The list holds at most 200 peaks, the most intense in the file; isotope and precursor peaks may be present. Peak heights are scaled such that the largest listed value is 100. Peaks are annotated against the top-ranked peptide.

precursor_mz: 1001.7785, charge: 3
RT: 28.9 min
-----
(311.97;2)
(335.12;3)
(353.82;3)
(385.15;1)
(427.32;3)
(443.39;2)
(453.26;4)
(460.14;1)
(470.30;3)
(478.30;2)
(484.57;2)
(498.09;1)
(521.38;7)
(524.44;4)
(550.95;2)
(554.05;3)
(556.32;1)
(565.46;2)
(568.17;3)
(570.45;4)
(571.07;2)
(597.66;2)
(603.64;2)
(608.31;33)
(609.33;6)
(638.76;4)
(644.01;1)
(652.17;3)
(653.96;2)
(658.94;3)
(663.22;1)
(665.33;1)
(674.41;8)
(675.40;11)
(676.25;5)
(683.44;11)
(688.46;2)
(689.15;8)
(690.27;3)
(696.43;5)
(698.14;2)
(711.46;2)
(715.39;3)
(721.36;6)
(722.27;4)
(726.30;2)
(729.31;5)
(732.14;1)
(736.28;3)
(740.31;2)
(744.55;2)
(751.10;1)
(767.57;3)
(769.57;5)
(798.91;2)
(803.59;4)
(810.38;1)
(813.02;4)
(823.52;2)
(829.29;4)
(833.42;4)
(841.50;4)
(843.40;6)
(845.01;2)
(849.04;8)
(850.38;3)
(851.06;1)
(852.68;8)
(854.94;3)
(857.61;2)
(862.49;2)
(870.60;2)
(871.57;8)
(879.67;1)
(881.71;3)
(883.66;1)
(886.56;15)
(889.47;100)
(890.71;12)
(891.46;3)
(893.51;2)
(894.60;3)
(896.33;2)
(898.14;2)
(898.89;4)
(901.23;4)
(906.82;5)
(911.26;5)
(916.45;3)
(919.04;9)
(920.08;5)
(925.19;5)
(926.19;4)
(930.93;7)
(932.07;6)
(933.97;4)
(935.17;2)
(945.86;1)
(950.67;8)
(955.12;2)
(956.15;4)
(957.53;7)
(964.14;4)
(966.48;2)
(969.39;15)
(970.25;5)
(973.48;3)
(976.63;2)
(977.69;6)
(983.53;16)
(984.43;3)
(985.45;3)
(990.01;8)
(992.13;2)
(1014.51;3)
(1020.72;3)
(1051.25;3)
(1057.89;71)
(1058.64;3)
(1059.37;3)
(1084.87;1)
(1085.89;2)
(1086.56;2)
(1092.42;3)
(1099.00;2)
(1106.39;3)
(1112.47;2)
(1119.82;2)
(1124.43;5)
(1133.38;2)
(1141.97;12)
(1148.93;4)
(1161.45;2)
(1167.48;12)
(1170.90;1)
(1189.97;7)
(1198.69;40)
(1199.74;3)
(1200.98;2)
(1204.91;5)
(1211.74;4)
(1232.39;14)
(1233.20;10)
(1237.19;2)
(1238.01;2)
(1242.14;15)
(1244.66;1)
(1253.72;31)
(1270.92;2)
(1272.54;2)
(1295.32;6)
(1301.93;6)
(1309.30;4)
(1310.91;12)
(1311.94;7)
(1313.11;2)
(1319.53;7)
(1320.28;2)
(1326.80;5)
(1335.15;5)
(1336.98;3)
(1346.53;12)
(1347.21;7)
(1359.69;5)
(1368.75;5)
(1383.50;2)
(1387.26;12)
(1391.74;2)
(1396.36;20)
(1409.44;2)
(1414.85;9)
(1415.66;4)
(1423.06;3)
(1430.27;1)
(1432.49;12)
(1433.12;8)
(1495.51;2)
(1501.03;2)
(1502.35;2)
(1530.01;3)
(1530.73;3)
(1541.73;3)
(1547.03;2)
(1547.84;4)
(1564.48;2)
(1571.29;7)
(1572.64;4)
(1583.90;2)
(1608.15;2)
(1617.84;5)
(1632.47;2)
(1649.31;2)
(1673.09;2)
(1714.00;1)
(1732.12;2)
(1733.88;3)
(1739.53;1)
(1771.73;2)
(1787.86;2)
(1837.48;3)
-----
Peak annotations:
* 335.12 = y2
* 608.31 = y5
* 721.36 = y6
* 889.47 = y8
* 1167.48 = y10
* 886.56 = y15^2+
* 1253.72 = y21^2+
* 1310.91 = y22^2+
* 1346.53 = y23^2+
* 1396.36 = y24^2+
* 1232.39 = b11
* 1319.53 = b12
* 1432.49 = b13
* 1547.84 = b14
* 919.04 = b16^2+
* 1057.89 = b18^2+
* 1141.97 = b20^2+
* 1198.69 = b21^2+
* 1242.14 = b22^2+
* 1387.26 = y24-18^2+
* 1414.85 = b13-18 or b25^2+
* 609.33 = y5 isotope
* 1233.20 = b11 isotope
Peptide call: IVVADPEDHQQSLDC[+57.0215]EYDPALSGEC[+57.0215]R
Confidence: 0.99
Bond coverage: 14 of 25 | From protein: Acetate CoA-transferase YdiF (ydiF, A0A136WE04) | Location: 240-265 | Organism: Anaerotignum neopropionicum | Measured neutral mass: 3002.314 Da | Peptide ends: one end was not made by the enzyme

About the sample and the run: Species in the dataset: Acetobacterium wieringae and Anaerotignum neopropionicum DSM 3847. Recorded for this sample: strain: Acetobacterium wieringae strain JM + Anaerotignum neopropionicum DSM 3847; material: cell pellet; treatment: carbon monoxide with 20 mM acetate; medium: basal medium with 1 mM formate, 0.1 g/L yeast extract, 20 mM acetate, CO/N2/CO2 (50:30:20) headspace; time: day 15; extract: SDS lysate, in-gel trypsin digest; fraction: gel slice 2. Digestion of the proteins employed trypsin. Acquisition: CID on LTQ Orbitrap. MS2 resolution: low (0.5 m/z tolerance).